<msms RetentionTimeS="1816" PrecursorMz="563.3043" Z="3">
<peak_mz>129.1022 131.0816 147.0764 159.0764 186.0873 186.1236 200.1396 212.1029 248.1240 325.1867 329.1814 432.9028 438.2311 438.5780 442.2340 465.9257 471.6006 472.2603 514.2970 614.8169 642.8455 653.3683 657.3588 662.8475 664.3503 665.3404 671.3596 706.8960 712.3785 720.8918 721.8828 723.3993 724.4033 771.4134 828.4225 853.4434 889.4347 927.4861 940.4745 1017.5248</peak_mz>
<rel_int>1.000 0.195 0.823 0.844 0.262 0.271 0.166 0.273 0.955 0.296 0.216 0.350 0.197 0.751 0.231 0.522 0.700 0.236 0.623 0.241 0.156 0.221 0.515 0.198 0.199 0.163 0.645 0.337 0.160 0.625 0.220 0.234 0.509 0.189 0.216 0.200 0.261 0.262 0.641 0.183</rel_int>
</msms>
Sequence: KAEGKPYDKPNIVTGA
Posterior probability: 99%
Modifications: none | Molecular formula: C75H122N20O24 | Precursor error: -1.8 ppm | Matched intensity: 39% | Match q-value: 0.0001 | Precursor neutral mass: 1686.891 Da | Termini: one end was not made by the enzyme | Residues whose order the peaks leave open: K1-A2, G4-K5, P6-D8, P10-N11, I12-V13, G15-A16
Labelled peaks:
mz,ion
147.0764,y2
248.1240,y3
671.3596,y7
200.1396,b2
329.1814,b3
514.2970,b5
889.4347,b8
1017.5248,b9
614.8169,b11++
720.8918,b13++
771.4134,b14++
653.3683,y7-H2O
642.8455,y12-H2O++
662.8475,b12-NH3++
712.3785,b13-NH3++
325.1867,int. PNI

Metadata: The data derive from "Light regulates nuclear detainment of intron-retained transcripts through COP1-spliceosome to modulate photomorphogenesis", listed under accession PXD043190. The sample was sourced from Arabidopsis thaliana. Proteolysis was carried out with trypsin. Setup: Orbitrap Fusion, HCD.